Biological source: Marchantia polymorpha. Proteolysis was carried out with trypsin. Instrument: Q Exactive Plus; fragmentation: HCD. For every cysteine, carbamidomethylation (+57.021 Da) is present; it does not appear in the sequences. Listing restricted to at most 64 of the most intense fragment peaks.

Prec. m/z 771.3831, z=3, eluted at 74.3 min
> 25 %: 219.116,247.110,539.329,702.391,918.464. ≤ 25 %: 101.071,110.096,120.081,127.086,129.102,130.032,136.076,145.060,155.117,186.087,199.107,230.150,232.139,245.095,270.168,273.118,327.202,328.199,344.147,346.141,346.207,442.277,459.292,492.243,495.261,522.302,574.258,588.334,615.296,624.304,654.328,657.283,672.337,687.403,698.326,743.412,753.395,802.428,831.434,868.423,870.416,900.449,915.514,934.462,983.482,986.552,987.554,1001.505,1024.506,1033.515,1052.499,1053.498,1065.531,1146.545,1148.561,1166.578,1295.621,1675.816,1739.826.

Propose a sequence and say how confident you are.
M[+15.9949]VPTKPM[+15.9949]TVETFSEYPPLGR, probability 99%

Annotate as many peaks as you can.
F immonium = 120.081 | Y immonium = 136.076 | int PT = 199.107 | a2 = 219.116 | int TK = 230.150 | y2 = 232.139 | int PM[+15.9949] = 245.095 | b2 = 247.110 | y5^2+ = 270.168 | int PTK = 327.202 | y3-NH3 = 328.199 | int PM[+15.9949]T = 346.141 | y4 = 442.277 | y5-NH3 = 522.302 | y5 = 539.329 | b11-H2O^2+ = 615.296 | b11^2+ = 624.304 | int PTKPM[+15.9949]T = 672.337 | y6 = 702.391 | b7-CH4SO = 753.395 | y7 = 831.434 | y15^2+ = 870.416 | y8 = 918.464 | y16^2+ = 934.462 | y18-H2O^2+ = 1024.506 | y18^2+ = 1033.515 | y9 = 1065.531 | b10 = 1146.545 | y10-H2O = 1148.561 | y10 = 1166.578 | y11 = 1295.621 | y15 = 1739.826

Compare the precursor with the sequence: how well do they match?
Error in ppm: +2.0 (calculated m/z 771.3816).

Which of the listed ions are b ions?
b2, b10 and b11.

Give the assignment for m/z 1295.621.
That's y11 at m/z 1295.621, in other words the last 11 residues (ETFSEYPPLGR), charge 1+.

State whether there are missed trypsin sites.
The peptide contains none.